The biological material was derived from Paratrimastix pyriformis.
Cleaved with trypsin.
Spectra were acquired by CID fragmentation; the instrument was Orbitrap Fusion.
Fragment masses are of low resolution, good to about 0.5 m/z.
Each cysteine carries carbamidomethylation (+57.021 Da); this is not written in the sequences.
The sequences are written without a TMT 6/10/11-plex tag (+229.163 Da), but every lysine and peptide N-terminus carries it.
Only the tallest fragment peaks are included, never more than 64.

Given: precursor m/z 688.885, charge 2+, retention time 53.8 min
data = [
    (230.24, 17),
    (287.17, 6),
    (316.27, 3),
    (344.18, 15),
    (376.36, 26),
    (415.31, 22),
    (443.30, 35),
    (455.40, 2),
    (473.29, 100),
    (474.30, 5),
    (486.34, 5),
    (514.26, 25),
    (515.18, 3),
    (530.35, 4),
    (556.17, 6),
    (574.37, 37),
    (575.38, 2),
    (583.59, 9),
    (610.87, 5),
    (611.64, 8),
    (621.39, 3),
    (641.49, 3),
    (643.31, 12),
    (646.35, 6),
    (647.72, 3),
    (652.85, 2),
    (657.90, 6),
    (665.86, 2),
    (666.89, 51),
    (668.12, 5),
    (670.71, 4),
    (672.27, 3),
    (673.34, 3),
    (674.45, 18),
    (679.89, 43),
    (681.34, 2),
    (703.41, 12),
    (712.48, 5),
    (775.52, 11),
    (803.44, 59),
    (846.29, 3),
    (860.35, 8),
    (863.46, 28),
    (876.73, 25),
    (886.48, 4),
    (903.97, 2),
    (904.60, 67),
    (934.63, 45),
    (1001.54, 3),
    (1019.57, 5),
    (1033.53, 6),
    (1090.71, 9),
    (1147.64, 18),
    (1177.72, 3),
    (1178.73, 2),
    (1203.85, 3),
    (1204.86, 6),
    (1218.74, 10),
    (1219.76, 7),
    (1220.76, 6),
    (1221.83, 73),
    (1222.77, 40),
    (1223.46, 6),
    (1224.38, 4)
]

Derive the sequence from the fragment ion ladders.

The neutral mass of the precursor (m/z 688.885, 2+) is 1375.755 Da.

y series (read from the C-terminus; start 19.018, water plus a proton):
y1 376.36: +357.34 = K(+229.16)
y2 473.29: +96.93 = P
y3 574.37: +101.08 = T
y4 703.41: +129.04 = E
y5 863.46: +160.05 = C(+57.02)
y6 934.63: +71.17 = A
y7 1033.53: +98.90 = V
y8 1090.71: +57.18 = G
From the last y ion to the whole peptide (MH+): 286.05 = G with the terminal +229.16

b ions: N-terminus first, starting mass one proton (1.007):
b1 287.17: +286.16 = G with the terminal +229.16
b2 344.18: +57.01 = G
b3 443.30: +99.12 = V
b4 514.26: +70.96 = A
b5 674.45: +160.19 = C(+57.02)
b6 803.44: +128.99 = E
b7 904.60: +101.16 = T
b8 1001.54: +96.94 = P
What remains between the final b ion and the whole peptide (MH+, less water)? 357.21 = K(+229.16)

The matching sequence is GGVACETPK, which has a calculated mass of 1375.754 Da.

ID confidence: 99%
Fragment assignments: 376.36 y1 | 473.29 y2 | 574.37 y3 | 703.41 y4 | 863.46 y5 | 934.63 y6 | 1033.53 y7 | 1090.71 y8 | 287.17 b1 | 344.18 b2 | 443.30 b3 | 514.26 b4 | 674.45 b5 | 803.44 b6 | 904.60 b7 | 1001.54 b8 | 455.40 y2-H2O | 886.48 b7-H2O | 316.27 a2 | 415.31 a3 | 486.34 a4 | 646.35 a5 | 679.89 parent-H2O^2+ | 474.30 y2 iso1 | 515.18 b4 iso1 | 575.38 y3 iso1